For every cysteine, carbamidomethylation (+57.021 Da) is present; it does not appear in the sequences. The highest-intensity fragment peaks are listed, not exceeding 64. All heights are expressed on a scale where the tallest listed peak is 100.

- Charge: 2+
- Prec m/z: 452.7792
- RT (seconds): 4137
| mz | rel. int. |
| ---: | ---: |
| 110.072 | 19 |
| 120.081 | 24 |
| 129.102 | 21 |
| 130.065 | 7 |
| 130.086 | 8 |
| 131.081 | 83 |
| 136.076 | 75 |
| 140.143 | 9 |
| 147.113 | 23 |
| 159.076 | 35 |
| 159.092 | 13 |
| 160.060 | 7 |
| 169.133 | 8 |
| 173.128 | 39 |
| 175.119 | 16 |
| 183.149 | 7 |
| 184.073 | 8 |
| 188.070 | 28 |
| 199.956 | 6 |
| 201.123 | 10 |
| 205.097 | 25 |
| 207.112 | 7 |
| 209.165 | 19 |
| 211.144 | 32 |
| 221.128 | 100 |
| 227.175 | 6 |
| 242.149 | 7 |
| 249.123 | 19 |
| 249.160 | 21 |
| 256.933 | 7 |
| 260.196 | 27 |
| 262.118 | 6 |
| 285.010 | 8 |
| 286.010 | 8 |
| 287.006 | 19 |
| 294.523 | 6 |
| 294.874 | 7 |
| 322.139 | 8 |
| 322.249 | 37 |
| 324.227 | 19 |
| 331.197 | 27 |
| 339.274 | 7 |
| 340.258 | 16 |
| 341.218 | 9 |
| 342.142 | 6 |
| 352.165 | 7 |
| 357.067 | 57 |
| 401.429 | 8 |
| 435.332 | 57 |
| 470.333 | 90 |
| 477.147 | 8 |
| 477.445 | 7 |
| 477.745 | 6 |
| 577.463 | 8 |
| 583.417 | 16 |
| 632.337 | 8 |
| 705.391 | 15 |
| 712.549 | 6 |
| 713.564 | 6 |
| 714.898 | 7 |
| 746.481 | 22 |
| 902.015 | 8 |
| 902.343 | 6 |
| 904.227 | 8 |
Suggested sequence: SAYIPLIK [99%]
Mods: none; Molecular formula: C44H73N9O11; Error: +1.0 ppm; Intensity explained: 34%; Backbone bonds with an ion: 5 of 7; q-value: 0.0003; Protein's organism: Phaffia rhodozyma; Measured neutral mass: 903.544 Da
Marked peaks: 129.102 y1-H2O, 130.086 y1-NH3, 131.081 a2, 136.076 imm. Y, 147.113 y1, 159.076 b2, 260.196 y2, 322.139 b3, 324.227 internal-IPL, 470.333 y4, 583.417 y5, 746.481 y6

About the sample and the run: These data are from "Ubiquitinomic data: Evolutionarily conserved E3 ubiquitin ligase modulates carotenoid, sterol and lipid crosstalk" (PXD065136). Source species: Phaffia rhodozyma. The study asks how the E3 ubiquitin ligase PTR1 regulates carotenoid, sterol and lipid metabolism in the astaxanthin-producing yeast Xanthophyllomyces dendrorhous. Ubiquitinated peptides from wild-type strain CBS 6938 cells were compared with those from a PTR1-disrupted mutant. Proteins were digested with trypsin. Spectra were recorded on Q Exactive HF-X using HCD fragmentation.